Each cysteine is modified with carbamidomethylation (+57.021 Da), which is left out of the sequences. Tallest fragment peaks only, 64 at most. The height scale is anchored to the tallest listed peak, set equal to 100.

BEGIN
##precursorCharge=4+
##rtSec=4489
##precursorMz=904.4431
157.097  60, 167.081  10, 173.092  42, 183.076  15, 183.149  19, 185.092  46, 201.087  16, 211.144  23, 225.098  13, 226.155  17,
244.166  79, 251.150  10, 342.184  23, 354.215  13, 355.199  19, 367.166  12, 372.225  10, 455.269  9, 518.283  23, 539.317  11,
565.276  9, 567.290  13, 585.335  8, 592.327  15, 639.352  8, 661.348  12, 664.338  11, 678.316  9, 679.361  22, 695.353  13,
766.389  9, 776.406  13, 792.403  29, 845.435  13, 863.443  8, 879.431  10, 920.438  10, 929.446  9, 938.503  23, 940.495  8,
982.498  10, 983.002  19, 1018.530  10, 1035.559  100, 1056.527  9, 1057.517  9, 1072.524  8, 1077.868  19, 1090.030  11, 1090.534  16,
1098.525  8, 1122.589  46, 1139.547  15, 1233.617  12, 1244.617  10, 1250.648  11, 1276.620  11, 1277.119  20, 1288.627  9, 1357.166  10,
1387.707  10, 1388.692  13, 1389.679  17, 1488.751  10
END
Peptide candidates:
* EAPSPLMIHSPQM[Oxidation]SQ[Deamidated]FQSLTHQSPPQQNVQPK (confidence 0.30)
* EAPSPLMIHSPQM[Oxidation]SQFQ[Deamidated]SLTHQSPPQQNVQPK (confidence 0.25)
* EAPSPLMIHSPQM[Oxidation]SQFQSLTHQSPPQQNVQPK picked at isotope +1 (confidence 0.10)
Ions assigned for the leading candidate: [(157.10, "int(PS-CO)"), (167.08, "int(PS-H2O)"), (173.09, "a2"), (183.08, "b2-H2O"), (183.15, "int(PL-CO)"), (185.09, "int(PS)"), (201.09, "b2"), (211.14, "int(PL)"), (225.10, "int(HS)"), (226.16, "y2-H2O"), (244.17, "y2"), (251.15, "int(IH)"), (342.18, "int(PLM)"), (354.22, "y3-H2O"), (355.20, "y3-NH3"), (367.17, "b4-H2O"), (372.23, "y3"), (455.27, "int(PLMI)"), (518.28, "y9^2"), (565.28, "int(PPQQN)"), (567.29, "int(PQQNV)"), (585.34, "y5"), (592.33, "int(PLMIH)"), (639.35, "int(PSPLMI)"), (664.34, "int(PPQQNV)"), (679.36, "int(PLMIHS)"), (938.50, "y8"), (982.50, "y17^2"), (983.00, "y17^2 iso1"), (1018.53, "y9-NH3"), (1035.56, "y9"), (1090.53, "y19^2"), (1122.59, "y10"), (1233.62, "y11-NH3"), (1244.62, "y22-CH4SO^2"), (1250.65, "y11"), (1276.62, "y22^2"), (1277.12, "y22^2 iso1"), (1288.63, "b12"), (1387.71, "y12"), (1488.75, "y13")]

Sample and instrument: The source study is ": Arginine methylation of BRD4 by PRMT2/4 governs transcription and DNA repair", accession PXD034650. Organism of origin: Homo sapiens. Recorded for this sample: strain: HEK293T; material: Myc-BRD4 immunoprecipitate gel band; genotype: overexpression of Myc-BRD4. Proteolytic enzyme: trypsin. Which instrument and fragmentation? Orbitrap Fusion Lumos and HCD.